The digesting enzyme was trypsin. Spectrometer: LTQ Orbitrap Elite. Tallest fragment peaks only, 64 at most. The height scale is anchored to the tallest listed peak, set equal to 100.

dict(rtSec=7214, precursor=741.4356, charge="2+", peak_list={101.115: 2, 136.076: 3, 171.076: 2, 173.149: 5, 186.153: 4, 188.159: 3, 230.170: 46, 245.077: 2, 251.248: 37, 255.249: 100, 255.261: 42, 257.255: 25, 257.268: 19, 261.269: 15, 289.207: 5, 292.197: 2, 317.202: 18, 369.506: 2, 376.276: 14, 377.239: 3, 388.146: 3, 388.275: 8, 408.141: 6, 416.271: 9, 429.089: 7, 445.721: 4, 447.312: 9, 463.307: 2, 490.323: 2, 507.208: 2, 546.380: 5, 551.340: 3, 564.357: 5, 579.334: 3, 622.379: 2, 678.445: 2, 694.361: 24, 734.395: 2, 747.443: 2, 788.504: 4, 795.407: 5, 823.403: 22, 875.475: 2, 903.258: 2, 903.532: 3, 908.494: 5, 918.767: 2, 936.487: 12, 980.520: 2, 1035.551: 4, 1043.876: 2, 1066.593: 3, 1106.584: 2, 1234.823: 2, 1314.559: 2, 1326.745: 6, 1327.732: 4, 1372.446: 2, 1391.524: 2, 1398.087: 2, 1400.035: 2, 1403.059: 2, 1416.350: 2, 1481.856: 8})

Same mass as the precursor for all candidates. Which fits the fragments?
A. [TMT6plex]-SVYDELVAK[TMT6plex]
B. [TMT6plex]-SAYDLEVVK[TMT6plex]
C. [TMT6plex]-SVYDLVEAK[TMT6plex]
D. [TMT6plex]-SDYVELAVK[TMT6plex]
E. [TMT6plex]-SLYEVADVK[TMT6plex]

A fits best.

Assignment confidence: high, 99%
Peak annotations: 136.076 -> immonium Y | 230.170 -> intact tag | 289.207 -> a1+ | 317.202 -> b1+ | 376.276 -> y1+ | 388.275 -> a2+ | 408.141 -> internal YDE | 416.271 -> b2+ | 447.312 -> y2+ | 507.208 -> internal VYDE | 546.380 -> y3+ | 551.340 -> a3+ | 579.334 -> b3+ | 694.361 -> b4+ | 788.504 -> y5+ | 795.407 -> a5+ | 823.403 -> b5+ | 903.532 -> y6+ | 908.494 -> a6+ | 936.487 -> b6+ | 1035.551 -> b7+ | 1066.593 -> y7+ | 1106.584 -> b8+ | 1481.856 -> precursor+